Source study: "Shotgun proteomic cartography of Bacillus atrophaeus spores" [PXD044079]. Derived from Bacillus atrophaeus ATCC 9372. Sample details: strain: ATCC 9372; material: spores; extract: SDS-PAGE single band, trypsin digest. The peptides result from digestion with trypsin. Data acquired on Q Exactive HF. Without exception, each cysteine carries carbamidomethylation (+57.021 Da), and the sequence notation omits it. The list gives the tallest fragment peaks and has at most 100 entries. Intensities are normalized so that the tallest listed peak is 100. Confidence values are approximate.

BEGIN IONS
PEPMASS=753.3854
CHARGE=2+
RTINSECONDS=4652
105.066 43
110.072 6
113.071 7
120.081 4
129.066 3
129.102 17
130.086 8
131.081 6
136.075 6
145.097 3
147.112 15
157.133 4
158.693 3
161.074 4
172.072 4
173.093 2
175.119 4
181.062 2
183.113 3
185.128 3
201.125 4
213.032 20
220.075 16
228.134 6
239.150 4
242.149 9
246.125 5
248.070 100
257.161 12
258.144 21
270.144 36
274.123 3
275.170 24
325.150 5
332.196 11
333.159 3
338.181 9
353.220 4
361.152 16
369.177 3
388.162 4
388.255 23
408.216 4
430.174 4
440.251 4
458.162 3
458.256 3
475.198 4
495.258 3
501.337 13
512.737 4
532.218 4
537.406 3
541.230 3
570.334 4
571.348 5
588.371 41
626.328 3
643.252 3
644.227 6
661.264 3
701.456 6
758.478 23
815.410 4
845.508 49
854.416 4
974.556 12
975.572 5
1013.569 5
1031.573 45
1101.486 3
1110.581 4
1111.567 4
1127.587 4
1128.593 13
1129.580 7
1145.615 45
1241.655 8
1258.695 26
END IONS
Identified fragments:
  147.112 y1 +K
  275.170 y2 +Q
  388.255 y3 +I
  501.337 y4 +L
  588.371 y5 +S
  701.456 y6 +I
  758.478 y7 +G
  845.508 y8 +S
  974.556 y9 +E
  1031.573 y10 +G
  1145.615 y11 +N
  1258.695 y12 +L
  248.070 b2 +SC
  361.152 b3 +L
  475.198 b4 +N
  532.218 b5 +G
  661.264 b6 +E
  129.102 y1-H2O
  130.086 y1-NH3
  257.161 y2-H2O
  258.144 y2-NH3
  571.348 y5-NH3
  1013.569 y10-H2O
  1128.593 y11-NH3
  1241.655 y12-NH3
  643.252 b6-H2O
  644.227 b6-NH3
  1101.486 b11-NH3
  220.075 a2
  333.159 a3
  172.072 int. NG
  183.113 int. IS-H2O
  201.125 int. IS
  228.134 int. LN
  242.149 int. IQ
  246.125 int. CL-CO
  274.123 int. CL
  388.162 int. CLN
Putative IDs:
1) SCLNGESGISLIQK (99%)
Mods: only the fixed ones
Protein match: 3-oxoacyl-(Acyl-carrier-protein) synthase 2 (BATR1942_00925, A0ABM5LTI8)
Position in protein: 25-38
Protein's organism: Bacillus atrophaeus
Observed mass: 1504.756 Da
Stretches of unproven order: S1-C2